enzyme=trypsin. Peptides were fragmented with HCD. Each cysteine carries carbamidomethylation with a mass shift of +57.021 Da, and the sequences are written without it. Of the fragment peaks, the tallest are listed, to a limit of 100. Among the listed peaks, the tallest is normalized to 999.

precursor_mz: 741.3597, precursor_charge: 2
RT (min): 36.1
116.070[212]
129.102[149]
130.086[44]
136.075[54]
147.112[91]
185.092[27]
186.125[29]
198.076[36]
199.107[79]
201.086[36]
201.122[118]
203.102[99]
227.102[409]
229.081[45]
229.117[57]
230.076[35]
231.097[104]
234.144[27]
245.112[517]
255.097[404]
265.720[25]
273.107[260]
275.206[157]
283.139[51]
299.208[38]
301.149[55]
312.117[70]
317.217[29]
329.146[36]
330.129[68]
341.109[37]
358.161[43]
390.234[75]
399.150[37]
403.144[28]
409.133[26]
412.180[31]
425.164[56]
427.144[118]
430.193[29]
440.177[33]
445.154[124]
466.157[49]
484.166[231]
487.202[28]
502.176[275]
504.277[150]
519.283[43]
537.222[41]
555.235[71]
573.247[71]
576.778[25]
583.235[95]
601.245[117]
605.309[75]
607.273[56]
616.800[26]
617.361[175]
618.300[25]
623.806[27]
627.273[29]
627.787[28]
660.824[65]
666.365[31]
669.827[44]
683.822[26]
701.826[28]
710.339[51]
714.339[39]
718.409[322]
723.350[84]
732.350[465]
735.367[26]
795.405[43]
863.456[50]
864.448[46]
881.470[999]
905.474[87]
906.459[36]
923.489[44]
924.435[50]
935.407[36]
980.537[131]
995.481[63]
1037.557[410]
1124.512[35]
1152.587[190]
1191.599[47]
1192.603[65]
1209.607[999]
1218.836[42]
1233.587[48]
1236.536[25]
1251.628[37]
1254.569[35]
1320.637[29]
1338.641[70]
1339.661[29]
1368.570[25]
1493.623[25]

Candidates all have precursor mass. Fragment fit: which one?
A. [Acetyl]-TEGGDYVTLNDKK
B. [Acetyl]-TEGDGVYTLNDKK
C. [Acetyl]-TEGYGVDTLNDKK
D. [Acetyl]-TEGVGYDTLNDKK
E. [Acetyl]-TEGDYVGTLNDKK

B fits best. The number of matched b and y ions is 15 for A, 20 for B, 13 for C, 13 for D and 16 for E.

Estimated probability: 99%
Assigned peaks: {"a1": 116.070, "y1-H2O": 129.102, "y1-NH3": 130.086, "imm. Y": 136.075, "y1": 147.112, "int(ND)": 230.076, "a2": 245.112, "b2-H2O": 255.097, "b2": 273.107, "y2": 275.206, "b3-H2O": 312.117, "int(GDGV)": 329.146, "b3": 330.129, "y3": 390.234, "b4-H2O": 427.144, "b4": 445.154, "b5-H2O": 484.166, "b5": 502.176, "y4": 504.277, "y9^2": 519.283, "a6": 573.247, "b6-H2O": 583.235, "b6": 601.245, "y11^2": 605.309, "y5": 617.361, "y12-H2O^2": 660.824, "y12^2": 669.827, "y6": 718.409, "p-H2O^2": 732.350, "y7-H2O": 863.456, "y7-NH3": 864.448, "y7": 881.470, "y8": 980.537, "y9": 1037.557, "y10": 1152.587, "y11-H2O": 1191.599, "y11-H2O+i": 1192.603, "y11": 1209.607, "y12-H2O": 1320.637, "y12": 1338.641}